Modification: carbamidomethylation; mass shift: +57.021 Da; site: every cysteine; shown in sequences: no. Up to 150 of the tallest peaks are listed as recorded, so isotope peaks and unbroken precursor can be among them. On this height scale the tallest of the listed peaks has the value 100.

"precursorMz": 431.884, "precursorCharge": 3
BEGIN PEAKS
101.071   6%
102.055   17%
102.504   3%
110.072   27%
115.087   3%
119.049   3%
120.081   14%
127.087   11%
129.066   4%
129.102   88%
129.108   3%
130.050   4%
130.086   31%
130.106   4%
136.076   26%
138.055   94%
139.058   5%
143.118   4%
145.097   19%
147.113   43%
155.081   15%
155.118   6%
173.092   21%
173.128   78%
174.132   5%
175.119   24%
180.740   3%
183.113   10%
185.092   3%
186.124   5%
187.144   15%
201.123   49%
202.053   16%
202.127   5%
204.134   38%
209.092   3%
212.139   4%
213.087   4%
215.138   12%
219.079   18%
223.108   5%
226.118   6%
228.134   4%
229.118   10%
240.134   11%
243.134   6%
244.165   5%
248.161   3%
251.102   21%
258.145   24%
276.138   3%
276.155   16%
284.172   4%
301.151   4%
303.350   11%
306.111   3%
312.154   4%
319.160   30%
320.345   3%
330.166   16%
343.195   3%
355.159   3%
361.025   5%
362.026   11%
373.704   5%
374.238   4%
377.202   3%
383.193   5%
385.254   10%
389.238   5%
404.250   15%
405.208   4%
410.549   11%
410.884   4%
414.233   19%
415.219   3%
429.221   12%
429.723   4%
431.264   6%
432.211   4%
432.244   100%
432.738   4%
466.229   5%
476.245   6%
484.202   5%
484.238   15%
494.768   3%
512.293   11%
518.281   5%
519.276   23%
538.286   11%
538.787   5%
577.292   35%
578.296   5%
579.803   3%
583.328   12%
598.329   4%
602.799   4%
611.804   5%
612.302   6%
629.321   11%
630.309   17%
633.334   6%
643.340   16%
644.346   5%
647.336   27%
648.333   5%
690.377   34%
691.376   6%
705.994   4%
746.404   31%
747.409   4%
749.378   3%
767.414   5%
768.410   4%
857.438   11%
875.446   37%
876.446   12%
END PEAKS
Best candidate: AM(ox)SLEVQDKEK
Reliability: secure
Could also be: none
Cleavages seen: 10 of 10
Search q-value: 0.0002
Measured neutral mass: 1292.630 Da
Order not shown by the fragments: none
Peak labels: 101.071 -> Q immonium | 102.055 -> E immonium | 129.102 -> y1-H2O | 130.086 -> y1-NH3 | 147.113 -> y1 | 155.081 -> b2-CH4SO | 219.079 -> b2 | 258.145 -> y2-H2O | 276.155 -> y2 | 306.111 -> b3 | 312.154 -> SLE-H2O internal | 330.166 -> SLE internal | 373.704 -> y6^2+ | 404.250 -> y3 | 410.549 -> precursor-CH4SO^3+ | 410.884 -> precursor-CH4SO^3+ isotope | 429.221 -> y7-H2O^2+ | 429.723 -> y7-H2O^2+ isotope | 484.238 -> b5-CH4SO | 494.768 -> y8^2+ | 519.276 -> y4 | 538.286 -> y9^2+ | 538.787 -> y9^2+ isotope | 579.803 -> y10-CH4SO^2+ | 602.799 -> y10-H2O^2+ | 611.804 -> y10^2+ | 612.302 -> y10^2+ isotope | 629.321 -> y5-H2O | 630.309 -> y5-NH3 | 647.336 -> y5 | 746.404 -> y6 | 747.409 -> y6 isotope | 857.438 -> y7-H2O | 875.446 -> y7 | 876.446 -> y7 isotope

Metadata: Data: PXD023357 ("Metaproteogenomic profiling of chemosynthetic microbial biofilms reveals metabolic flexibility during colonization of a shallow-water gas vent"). Recorded for this sample: organism: microbial mat metagenome (Epsilon- and Gammaproteobacteria); material: filamentous microbial biofilm; setting: shallow-water marine gas vent, about 3 m depth; extract: total protein, Laemmli buffer and urea, in-gel trypsin digest; method: label-free nanoLC-MS/MS, C18, Q Exactive HF, data-dependent acquisition. Proteolysis was carried out with trypsin.